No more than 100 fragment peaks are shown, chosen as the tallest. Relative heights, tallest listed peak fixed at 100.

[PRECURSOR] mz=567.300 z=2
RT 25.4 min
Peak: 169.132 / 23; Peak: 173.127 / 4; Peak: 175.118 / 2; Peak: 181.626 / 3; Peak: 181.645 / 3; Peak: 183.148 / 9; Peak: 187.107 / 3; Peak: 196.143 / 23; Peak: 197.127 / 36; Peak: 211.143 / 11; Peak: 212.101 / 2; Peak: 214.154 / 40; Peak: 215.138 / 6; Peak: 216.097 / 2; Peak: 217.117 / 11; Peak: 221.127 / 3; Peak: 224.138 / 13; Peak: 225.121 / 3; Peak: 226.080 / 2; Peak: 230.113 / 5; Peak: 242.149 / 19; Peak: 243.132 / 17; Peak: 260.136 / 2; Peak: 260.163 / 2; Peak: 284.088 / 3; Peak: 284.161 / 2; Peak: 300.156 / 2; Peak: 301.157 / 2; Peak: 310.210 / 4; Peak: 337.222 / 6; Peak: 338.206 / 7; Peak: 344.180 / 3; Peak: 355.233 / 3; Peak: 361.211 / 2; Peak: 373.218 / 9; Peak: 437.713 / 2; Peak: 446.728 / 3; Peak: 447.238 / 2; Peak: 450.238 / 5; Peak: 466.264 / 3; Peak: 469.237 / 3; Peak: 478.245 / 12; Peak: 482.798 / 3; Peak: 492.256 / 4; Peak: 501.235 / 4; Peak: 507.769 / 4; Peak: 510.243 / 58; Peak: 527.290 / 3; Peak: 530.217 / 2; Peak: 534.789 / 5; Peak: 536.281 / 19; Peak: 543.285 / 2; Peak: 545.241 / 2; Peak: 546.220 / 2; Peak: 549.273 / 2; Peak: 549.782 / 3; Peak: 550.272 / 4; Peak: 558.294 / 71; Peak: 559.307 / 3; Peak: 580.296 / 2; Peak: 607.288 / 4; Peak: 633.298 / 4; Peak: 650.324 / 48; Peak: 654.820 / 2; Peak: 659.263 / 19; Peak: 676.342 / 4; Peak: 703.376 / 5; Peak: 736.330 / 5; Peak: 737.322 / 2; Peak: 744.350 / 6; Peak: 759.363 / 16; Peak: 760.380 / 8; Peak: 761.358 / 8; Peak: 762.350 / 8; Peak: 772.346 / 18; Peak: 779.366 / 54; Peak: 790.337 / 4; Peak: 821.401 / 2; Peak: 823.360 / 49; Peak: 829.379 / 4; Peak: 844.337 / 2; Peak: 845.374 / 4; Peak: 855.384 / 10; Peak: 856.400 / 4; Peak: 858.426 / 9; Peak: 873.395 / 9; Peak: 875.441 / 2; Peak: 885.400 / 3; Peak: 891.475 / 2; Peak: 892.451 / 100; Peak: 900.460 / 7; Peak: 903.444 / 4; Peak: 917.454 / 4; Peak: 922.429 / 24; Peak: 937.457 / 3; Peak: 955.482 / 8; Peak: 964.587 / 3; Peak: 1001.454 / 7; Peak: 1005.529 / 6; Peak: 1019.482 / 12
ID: QILENYRPT (prob. 0.99)
Theoretical neutral mass: 1132.5877 Da
Intensity explained: 47%
Protein: Vacuolar protein sorting-associated protein 38 (VPS38, Q05919)
Protein positions: 431-439
Species: Saccharomyces cerevisiae
Residues the ladder does not order: none
Ion assignments: 892.451 = y7 | 558.294 = precursor-H2O 2+ | 779.366 = y6 | 650.324 = y5 | 214.154 = a2 | 536.281 = y4 | 242.149 = b2 | 243.132 = int. LE | 224.138 = b2-H2O | 217.117 = y2 | 373.218 = y3 | 761.358 = y6-H2O | 900.460 = b7-NH3 | 338.206 = b3-NH3 | 337.222 = b3-H2O | 215.138 = int. LE-CO | 1005.529 = y8 | 744.350 = b6-NH3 | 450.238 = b7-H2O 2+ | 633.298 = y5-NH3 | 507.769 = b8 2+ | 225.121 = b2-NH3 | 466.264 = b4-H2O | 446.728 = y7 2+ | 355.233 = b3

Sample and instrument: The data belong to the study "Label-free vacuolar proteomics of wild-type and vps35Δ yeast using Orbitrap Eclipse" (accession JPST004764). The sample originates from Saccharomyces cerevisiae. Conditions of this sample: strain: BY4741; material: isolated vacuoles; genotype: vps35 deletion; time: stationary phase. The proteins had been digested by trypsin. MS2 spectra: HCD, acquired on Orbitrap Eclipse.